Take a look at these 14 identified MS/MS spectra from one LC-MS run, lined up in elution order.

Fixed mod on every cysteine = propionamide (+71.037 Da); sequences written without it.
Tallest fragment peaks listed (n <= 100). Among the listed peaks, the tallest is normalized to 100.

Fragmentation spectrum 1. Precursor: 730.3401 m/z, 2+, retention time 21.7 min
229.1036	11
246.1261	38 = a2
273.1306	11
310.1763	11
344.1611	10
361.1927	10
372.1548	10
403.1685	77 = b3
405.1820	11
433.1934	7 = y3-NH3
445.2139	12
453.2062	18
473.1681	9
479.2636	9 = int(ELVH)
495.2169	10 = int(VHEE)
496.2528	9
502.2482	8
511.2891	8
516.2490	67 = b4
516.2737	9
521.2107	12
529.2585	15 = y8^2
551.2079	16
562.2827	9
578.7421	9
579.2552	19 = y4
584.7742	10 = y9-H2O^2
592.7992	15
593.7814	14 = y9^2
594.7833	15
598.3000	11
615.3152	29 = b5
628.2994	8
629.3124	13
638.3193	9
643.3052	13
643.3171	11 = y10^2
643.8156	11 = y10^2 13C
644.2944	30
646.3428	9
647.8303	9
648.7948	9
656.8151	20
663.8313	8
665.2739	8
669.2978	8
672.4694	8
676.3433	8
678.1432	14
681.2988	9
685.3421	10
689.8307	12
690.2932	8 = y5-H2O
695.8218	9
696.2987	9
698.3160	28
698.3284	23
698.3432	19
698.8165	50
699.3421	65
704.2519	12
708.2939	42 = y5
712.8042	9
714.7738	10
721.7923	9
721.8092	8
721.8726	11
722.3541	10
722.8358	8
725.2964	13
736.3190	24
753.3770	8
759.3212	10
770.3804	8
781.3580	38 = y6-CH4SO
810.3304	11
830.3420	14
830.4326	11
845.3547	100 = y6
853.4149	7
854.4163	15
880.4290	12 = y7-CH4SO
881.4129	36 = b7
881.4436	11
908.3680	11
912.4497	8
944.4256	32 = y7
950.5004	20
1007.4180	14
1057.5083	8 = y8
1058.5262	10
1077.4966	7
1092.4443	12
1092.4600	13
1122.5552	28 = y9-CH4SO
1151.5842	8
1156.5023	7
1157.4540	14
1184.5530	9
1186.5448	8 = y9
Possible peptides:
1. CVELVHEEM(+15.99)QR | almost certain

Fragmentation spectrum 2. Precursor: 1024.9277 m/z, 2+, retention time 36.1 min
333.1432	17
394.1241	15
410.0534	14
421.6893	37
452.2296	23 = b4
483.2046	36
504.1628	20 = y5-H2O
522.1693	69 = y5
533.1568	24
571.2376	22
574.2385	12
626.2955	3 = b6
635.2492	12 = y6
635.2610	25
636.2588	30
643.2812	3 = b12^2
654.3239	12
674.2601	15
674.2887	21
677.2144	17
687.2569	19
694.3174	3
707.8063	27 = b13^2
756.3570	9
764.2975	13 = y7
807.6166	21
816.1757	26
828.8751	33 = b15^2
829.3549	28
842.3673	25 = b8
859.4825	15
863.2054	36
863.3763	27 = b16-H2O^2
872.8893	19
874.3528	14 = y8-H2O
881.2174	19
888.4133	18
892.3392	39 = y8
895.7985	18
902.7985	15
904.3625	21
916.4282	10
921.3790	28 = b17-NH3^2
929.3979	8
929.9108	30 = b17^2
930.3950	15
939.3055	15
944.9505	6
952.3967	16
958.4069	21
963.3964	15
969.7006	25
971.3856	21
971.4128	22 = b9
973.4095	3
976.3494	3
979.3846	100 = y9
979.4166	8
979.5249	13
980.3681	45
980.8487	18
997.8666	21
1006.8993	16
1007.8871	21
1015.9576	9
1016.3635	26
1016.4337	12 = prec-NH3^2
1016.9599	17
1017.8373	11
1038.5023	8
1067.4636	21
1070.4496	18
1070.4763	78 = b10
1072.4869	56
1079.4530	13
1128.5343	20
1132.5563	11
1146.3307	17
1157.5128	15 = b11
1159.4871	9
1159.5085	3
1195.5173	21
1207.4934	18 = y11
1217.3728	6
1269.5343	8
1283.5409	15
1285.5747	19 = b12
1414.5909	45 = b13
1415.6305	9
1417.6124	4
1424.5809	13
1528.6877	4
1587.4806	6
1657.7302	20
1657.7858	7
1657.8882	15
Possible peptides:
1. IHSNSSSEEVSQELESDDG | almost certain

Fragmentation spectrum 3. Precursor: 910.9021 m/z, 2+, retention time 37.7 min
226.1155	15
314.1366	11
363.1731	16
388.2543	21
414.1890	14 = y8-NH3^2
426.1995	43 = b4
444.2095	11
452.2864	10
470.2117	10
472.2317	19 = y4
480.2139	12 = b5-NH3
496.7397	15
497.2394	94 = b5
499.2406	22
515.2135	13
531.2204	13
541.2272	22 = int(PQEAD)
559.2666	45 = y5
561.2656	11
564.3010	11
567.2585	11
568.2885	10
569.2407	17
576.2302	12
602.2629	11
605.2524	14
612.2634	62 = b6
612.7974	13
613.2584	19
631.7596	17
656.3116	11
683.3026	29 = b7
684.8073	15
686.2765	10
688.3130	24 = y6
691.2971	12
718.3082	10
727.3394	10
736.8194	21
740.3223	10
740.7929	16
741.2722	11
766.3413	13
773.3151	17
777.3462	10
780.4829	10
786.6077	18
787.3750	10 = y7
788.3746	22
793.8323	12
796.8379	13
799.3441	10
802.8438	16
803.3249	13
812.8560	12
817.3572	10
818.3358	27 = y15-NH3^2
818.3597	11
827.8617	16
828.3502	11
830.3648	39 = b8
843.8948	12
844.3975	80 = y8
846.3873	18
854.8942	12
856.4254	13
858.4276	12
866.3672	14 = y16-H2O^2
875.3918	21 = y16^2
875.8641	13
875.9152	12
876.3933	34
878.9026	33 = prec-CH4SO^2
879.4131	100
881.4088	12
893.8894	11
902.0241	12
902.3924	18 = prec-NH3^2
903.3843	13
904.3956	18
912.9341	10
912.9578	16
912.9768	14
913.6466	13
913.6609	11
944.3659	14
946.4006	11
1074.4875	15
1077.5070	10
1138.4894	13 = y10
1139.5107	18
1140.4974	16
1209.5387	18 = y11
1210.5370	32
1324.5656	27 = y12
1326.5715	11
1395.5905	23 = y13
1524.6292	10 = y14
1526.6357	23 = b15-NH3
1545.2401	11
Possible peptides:
1. APQEADAFM(+15.99)GVESGHMK | almost certain

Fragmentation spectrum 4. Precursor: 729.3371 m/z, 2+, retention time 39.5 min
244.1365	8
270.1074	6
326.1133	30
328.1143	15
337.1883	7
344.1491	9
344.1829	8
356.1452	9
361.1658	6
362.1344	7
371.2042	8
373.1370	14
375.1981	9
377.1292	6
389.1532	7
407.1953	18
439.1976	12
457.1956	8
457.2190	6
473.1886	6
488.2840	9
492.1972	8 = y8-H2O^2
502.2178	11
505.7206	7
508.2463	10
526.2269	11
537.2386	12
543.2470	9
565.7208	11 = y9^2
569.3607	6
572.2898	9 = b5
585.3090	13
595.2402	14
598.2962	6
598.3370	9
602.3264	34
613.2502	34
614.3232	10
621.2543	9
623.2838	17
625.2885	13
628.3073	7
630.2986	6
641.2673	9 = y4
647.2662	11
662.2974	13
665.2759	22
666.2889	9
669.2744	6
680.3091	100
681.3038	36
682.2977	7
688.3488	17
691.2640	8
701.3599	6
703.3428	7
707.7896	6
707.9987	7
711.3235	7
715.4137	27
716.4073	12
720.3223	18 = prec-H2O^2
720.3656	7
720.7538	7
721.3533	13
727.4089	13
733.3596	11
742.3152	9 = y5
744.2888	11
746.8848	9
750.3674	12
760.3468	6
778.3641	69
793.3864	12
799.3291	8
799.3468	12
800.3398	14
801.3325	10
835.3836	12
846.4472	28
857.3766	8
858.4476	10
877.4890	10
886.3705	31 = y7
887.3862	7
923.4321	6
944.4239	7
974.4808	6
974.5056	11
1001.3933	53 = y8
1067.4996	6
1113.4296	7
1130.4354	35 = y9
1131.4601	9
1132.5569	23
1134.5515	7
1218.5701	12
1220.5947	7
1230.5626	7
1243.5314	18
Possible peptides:
1. LTLEDSGTYECR | almost certain

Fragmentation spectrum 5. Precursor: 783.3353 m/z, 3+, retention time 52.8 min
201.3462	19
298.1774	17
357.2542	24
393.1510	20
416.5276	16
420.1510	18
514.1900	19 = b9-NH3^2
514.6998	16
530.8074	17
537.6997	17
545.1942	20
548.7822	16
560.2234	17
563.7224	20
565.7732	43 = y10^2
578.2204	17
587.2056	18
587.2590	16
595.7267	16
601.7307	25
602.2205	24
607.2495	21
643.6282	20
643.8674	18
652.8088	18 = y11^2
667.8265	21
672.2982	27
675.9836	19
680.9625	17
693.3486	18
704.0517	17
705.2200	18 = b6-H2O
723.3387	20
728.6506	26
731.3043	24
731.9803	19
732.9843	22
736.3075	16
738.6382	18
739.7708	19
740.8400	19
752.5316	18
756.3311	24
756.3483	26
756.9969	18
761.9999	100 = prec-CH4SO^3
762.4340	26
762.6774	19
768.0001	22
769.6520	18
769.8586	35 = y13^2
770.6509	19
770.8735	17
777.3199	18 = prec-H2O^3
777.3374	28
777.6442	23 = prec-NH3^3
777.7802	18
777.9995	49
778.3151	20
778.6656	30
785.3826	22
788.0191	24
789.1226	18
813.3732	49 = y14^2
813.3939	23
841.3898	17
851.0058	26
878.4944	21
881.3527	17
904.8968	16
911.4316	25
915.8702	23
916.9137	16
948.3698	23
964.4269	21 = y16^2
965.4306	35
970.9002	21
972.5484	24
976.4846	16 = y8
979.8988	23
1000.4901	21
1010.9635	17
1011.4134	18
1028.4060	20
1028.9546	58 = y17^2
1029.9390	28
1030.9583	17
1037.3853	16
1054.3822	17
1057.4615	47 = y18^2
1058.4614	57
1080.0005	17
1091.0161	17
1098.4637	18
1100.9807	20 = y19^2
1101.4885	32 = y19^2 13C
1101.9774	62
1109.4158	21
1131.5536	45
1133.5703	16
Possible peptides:
1. M(+15.99)SGECQSPHCPGTSAEFFFK | highly likely

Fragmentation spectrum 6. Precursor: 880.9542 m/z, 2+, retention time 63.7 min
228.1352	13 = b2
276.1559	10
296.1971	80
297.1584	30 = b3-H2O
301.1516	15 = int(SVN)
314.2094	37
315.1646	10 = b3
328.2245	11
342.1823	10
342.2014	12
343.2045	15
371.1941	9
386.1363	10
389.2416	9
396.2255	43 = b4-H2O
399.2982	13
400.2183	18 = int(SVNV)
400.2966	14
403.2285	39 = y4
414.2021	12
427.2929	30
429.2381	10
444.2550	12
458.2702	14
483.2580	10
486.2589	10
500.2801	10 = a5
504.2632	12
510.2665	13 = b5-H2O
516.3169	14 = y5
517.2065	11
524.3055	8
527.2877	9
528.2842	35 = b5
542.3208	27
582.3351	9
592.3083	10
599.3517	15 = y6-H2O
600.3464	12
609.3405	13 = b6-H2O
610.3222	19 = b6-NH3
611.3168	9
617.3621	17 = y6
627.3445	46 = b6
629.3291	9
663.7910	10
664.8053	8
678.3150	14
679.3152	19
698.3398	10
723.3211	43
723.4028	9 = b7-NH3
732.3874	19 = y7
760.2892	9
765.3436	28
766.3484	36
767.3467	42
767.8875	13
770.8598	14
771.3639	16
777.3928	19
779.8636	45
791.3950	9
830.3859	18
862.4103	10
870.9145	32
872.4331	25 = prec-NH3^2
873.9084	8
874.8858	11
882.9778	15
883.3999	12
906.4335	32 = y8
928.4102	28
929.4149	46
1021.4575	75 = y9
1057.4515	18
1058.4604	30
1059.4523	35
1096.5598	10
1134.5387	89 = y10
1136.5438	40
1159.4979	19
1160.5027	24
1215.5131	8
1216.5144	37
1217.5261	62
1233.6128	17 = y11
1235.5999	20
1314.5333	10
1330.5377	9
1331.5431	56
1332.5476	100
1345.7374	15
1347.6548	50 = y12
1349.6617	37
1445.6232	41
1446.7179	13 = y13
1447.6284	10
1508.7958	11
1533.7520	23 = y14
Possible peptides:
1. NISVNVLDCDTIGQAK | almost certain

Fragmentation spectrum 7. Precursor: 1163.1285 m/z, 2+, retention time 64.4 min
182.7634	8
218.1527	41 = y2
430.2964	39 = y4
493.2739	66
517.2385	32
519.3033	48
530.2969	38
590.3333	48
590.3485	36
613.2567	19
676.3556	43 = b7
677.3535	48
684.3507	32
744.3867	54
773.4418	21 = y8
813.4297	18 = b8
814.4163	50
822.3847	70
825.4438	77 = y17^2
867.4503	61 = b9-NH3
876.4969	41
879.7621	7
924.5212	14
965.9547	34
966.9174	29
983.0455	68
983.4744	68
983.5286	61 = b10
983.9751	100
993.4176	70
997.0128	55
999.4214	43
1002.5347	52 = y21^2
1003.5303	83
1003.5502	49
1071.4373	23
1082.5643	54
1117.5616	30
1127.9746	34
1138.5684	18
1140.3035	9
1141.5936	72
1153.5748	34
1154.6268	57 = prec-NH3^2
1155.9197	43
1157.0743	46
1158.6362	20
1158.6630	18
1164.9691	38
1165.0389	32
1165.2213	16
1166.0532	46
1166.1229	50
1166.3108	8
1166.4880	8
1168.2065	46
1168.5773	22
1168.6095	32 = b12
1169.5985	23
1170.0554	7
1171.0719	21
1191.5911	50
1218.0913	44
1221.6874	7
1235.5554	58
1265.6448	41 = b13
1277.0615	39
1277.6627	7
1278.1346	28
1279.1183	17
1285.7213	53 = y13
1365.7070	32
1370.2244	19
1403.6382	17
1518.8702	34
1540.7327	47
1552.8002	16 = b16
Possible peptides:
1. (-17.03)-QPIPVASHAVGQPVSTGGQTLVAK | highly likely

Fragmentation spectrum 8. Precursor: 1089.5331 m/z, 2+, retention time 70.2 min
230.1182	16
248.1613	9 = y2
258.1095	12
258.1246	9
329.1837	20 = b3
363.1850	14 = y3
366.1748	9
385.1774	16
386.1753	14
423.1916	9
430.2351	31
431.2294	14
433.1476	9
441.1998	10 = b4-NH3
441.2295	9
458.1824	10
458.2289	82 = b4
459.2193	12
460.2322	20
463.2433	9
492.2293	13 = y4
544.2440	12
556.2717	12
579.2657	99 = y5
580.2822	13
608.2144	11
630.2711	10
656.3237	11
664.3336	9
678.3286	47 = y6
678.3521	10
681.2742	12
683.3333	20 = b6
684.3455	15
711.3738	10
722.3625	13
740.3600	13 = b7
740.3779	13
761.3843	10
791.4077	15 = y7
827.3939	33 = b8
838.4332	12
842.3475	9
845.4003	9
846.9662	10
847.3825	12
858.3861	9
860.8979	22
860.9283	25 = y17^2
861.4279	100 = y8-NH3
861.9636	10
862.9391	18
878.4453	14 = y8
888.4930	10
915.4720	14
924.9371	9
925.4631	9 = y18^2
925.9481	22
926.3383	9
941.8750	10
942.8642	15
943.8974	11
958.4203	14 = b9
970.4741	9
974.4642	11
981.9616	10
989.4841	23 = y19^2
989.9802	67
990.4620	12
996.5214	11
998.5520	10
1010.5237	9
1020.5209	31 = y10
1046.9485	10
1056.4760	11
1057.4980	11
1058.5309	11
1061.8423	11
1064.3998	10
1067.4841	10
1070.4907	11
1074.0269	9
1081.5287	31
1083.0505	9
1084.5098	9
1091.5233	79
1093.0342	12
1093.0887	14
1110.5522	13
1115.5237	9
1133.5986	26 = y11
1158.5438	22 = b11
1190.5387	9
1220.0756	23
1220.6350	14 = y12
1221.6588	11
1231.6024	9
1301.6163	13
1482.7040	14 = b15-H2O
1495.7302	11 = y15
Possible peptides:
1. TVQEPQGSMSIAASLVSEDTK | almost certain

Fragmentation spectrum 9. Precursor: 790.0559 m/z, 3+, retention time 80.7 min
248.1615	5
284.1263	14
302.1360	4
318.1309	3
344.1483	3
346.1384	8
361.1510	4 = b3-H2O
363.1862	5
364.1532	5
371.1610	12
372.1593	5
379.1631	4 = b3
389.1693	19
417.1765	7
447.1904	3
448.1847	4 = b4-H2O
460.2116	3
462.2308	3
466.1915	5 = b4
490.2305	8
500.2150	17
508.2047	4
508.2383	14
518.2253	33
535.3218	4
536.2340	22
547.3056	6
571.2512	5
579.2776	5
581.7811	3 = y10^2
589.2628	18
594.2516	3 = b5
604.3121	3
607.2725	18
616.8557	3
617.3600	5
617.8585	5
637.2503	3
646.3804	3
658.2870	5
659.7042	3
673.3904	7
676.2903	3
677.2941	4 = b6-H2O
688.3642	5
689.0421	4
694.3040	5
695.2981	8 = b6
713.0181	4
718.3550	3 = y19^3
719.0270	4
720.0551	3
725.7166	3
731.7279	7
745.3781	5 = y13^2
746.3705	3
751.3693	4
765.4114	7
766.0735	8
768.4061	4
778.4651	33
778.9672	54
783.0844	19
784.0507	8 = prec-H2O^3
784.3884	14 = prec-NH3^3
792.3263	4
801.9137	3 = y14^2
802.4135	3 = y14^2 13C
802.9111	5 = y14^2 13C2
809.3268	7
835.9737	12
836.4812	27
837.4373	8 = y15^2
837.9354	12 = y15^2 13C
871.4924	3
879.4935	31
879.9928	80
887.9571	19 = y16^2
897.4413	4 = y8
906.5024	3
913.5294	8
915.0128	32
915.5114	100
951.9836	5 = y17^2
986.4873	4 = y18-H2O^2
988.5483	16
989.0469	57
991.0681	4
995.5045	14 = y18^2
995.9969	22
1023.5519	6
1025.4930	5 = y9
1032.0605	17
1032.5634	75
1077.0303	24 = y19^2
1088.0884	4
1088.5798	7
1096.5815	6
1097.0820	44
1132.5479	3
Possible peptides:
1. NTYSQTALDIVHQFTTSQASR | highly likely

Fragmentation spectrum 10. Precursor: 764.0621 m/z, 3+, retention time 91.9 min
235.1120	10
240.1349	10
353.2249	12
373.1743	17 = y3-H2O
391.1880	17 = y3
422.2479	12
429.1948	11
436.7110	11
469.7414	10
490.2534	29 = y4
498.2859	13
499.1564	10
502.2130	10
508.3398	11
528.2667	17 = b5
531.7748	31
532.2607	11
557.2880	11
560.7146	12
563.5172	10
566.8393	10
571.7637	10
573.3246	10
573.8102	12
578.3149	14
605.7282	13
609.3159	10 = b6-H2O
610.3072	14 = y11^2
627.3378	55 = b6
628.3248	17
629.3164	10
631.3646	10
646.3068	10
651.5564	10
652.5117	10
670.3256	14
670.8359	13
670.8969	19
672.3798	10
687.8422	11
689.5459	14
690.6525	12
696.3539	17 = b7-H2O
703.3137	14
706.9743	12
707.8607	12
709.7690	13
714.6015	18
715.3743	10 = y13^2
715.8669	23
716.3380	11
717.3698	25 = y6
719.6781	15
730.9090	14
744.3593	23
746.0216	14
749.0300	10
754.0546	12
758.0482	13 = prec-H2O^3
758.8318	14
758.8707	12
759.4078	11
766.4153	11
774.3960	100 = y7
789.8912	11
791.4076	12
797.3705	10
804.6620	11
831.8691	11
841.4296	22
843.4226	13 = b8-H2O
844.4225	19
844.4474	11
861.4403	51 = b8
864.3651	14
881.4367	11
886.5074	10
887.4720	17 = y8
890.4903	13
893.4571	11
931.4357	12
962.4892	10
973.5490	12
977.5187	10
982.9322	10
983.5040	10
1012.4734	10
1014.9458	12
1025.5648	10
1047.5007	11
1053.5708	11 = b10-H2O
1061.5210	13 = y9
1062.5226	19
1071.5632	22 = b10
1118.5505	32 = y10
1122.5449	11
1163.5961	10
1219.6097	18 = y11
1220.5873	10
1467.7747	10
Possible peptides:
1. VLGEEVSFPLTGCLGQVVEDK | almost certain

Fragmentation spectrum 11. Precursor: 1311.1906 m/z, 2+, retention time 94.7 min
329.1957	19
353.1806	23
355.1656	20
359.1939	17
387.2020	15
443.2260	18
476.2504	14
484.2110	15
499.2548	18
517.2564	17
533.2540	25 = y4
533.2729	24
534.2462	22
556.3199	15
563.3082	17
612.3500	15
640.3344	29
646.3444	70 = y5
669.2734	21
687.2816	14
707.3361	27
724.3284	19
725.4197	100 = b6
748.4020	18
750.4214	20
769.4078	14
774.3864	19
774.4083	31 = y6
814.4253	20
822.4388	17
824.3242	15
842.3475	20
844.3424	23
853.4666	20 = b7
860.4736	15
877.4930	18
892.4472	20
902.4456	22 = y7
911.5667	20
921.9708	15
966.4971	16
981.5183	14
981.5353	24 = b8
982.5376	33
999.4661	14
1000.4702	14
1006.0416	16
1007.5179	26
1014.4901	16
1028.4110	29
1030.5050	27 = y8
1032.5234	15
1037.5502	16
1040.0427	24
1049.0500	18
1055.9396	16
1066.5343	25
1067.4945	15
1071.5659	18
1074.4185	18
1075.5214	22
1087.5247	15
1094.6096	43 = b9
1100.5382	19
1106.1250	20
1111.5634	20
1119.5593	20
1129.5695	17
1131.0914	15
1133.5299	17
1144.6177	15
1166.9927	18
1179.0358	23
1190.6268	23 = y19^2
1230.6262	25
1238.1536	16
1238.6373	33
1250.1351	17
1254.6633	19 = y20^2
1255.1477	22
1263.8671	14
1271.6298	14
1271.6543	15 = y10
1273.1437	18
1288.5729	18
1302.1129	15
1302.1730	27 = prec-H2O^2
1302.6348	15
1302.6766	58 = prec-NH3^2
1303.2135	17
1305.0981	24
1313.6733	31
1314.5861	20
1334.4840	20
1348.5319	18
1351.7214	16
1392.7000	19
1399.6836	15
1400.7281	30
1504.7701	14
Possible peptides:
1. LQLEQIQQLQQQLQQQLEEQK | almost certain

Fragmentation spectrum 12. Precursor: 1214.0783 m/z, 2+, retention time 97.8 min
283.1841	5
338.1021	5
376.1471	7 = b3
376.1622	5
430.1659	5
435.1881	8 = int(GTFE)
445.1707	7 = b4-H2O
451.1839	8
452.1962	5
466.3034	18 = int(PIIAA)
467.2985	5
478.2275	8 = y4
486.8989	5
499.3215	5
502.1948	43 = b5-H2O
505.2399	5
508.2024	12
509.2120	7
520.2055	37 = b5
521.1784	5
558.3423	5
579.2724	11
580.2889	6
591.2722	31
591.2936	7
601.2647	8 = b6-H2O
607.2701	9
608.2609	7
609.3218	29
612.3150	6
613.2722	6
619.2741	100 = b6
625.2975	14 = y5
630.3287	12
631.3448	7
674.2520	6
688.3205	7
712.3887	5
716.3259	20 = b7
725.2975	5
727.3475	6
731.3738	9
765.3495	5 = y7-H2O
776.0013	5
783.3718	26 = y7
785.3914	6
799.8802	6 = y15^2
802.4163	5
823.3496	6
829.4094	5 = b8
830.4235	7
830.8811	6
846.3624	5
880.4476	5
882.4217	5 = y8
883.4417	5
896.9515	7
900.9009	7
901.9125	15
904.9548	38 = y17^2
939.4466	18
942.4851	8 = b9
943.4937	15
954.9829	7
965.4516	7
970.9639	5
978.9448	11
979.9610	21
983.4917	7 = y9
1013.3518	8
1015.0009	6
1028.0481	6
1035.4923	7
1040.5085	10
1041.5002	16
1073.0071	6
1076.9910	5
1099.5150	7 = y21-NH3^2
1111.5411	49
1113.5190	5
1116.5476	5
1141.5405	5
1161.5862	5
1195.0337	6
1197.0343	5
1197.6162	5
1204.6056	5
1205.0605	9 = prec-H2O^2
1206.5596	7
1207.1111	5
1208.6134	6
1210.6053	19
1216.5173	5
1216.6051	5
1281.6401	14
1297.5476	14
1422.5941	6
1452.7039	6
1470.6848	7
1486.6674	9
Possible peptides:
1. (-17.03)-QTYSGVPIIAANMDTVGTFEMAK | almost certain

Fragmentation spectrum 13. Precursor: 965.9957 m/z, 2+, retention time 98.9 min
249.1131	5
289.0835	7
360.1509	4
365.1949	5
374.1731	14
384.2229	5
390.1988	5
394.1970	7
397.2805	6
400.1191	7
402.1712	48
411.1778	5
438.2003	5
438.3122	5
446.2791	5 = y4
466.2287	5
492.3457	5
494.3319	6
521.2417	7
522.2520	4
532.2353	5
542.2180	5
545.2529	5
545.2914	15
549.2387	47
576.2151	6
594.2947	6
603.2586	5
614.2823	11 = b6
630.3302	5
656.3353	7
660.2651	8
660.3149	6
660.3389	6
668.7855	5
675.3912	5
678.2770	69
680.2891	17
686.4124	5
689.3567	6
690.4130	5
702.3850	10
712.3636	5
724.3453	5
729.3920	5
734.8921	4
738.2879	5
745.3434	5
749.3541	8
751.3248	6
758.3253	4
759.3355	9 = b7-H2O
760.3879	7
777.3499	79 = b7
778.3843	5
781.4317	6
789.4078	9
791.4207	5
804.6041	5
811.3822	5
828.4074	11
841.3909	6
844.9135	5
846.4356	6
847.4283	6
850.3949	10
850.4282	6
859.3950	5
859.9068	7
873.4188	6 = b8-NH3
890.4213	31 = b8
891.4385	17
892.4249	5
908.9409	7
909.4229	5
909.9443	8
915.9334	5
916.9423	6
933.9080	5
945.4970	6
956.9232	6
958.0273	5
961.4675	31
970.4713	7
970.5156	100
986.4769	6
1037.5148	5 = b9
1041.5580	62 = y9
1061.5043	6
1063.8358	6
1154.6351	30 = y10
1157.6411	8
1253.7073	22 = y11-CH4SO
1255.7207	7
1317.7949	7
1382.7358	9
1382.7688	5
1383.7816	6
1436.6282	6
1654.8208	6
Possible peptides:
1. DSASPRYIFTM(+15.99)LSSLAR | highly likely

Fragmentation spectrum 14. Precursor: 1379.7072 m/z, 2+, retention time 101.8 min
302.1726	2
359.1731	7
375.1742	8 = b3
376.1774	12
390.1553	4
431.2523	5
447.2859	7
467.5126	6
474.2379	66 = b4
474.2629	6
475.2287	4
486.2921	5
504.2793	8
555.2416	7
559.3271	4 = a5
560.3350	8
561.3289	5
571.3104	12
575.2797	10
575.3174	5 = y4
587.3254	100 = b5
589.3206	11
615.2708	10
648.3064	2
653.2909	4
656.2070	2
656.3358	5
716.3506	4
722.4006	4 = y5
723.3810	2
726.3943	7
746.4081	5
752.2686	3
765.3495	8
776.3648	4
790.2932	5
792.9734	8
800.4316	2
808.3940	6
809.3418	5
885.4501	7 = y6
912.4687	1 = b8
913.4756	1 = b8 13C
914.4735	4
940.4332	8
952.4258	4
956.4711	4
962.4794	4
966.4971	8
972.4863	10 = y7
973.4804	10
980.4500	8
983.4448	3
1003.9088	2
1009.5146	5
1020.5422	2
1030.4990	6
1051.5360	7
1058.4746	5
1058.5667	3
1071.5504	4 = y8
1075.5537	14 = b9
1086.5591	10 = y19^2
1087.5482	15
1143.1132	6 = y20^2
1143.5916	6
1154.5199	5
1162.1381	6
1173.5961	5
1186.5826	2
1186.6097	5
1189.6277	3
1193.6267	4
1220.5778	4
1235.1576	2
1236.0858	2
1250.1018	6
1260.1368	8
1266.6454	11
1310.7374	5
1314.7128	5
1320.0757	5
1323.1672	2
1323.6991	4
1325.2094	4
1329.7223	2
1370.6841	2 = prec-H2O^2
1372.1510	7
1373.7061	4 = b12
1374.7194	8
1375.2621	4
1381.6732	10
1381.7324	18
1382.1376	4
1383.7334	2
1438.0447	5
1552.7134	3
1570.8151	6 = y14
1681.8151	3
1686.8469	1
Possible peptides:
1. NIM(+15.99)VIPDLYLNAGGVTVSYFEWLK | almost certain

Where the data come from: The biological source of the sample is Homo sapiens. Pathological Tau was isolated from post-mortem brains of people with different tauopathies (Alzheimer disease, familial AD, chronic traumatic encephalopathy, corticobasal degeneration, Pick's disease, progressive supranuclear palsy, dementia with Lewy bodies) and healthy controls to map disease-specific post-translational modifications. This subset holds data-dependent acquisition runs of sarkosyl-insoluble Tau fractions from Alzheimer disease and chronic traumatic encephalopathy cases. Conditions of this sample: material: cerebral cortex; clinical group: chronic traumatic encephalopathy; extract: sarkosyl-insoluble fraction. Proteins were proteolysed with trypsin. For these measurements the instrument was timsTOF Pro.